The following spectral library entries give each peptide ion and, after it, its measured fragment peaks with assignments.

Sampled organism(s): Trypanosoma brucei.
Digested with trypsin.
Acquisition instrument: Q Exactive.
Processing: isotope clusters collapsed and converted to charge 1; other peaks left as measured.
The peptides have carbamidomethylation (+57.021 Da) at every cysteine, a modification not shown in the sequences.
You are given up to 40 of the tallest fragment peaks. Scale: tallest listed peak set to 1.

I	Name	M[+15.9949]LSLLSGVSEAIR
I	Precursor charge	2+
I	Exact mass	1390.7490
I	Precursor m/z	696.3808
m/z RelativeIntensity label
110.072 0.19
120.081 0.93
129.066 0.09
129.103 0.43
130.066 0.08
130.086 0.21
136.076 0.45
143.117 0.09
147.113 0.29
159.092 0.31
173.129 0.09
175.119 0.40 y1
183.113 0.09
185.165 0.23
197.128 0.09 b2-CH4SO
199.181 0.10
201.123 0.15
228.134 0.24
232.141 0.90
233.131 0.49 a2
233.165 0.66
256.126 0.10
261.126 0.55 b2
261.159 0.21
330.146 0.15 b3-H2O
338.182 0.11
347.168 0.29
348.159 0.15 b3
383.193 0.16
460.250 0.22
573.332 0.22
652.340 0.14
731.404 0.15 y7
743.443 0.22
818.433 0.93 y8
858.461 0.45
931.518 0.56 y9
981.500 0.37
1044.581 0.26
1131.621 1.00
How sure: very strong

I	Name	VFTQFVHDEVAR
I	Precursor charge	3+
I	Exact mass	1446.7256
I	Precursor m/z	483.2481
m/z RelativeIntensity label
101.071 0.10 Imm-Q
110.072 0.15 Imm-H
119.082 0.13
120.081 0.88 Imm-F
129.103 0.18
136.076 0.21
147.113 0.12
175.119 0.17 y1
187.144 0.08
201.124 0.43 internal-EV-CO
219.149 0.49 a2
229.118 0.14 internal-EV
230.113 0.29 internal-TQ
247.144 0.10 b2
262.140 0.23
307.143 0.11
345.224 0.07 y3
375.227 0.07
377.183 0.14 internal-FTQ
474.263 0.17 y4
476.273 0.33
486.748 0.12 y8^2
493.245 0.11
506.273 0.11
541.773 0.09 y9-H2O^2
589.284 0.21
589.358 0.08
622.287 0.22
723.334 0.10
726.353 1.00 y6
735.370 0.21
751.354 0.09
756.389 0.09
825.421 0.42 y7
972.489 0.48 y8
1083.526 0.28 y9-NH3
1201.597 0.35 y10
1211.579 0.15
1330.653 0.20 y11-H2O
1348.668 0.12 y11
How sure: very strong

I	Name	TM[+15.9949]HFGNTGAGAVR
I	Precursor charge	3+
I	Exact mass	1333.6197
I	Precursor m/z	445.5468
m/z RelativeIntensity label
101.072 0.05
102.056 0.05
104.053 0.05 Imm-M
110.072 0.10 Imm-H
120.081 0.07 Imm-F
129.066 0.03
129.103 0.12
130.087 0.03
136.076 0.07
147.113 0.03
149.045 0.07
155.118 0.04
157.134 0.03
158.092 0.04 y1-NH3
167.056 0.14
172.116 0.03
175.119 0.15 y1
187.145 0.03
199.181 0.05
203.122 0.04
217.137 0.12
225.043 0.04
274.188 0.05 y2
341.017 0.09
345.224 0.06 y3
359.028 1.00
386.151 0.03 b3
402.246 0.27 y4
429.089 0.06
431.238 0.03
473.284 0.13 y5
530.305 0.20 y6
532.283 0.05
647.312 0.15
658.359 0.08
663.333 0.05
679.365 0.03
760.384 0.04
889.505 0.08
1444.734 0.03
How sure: very strong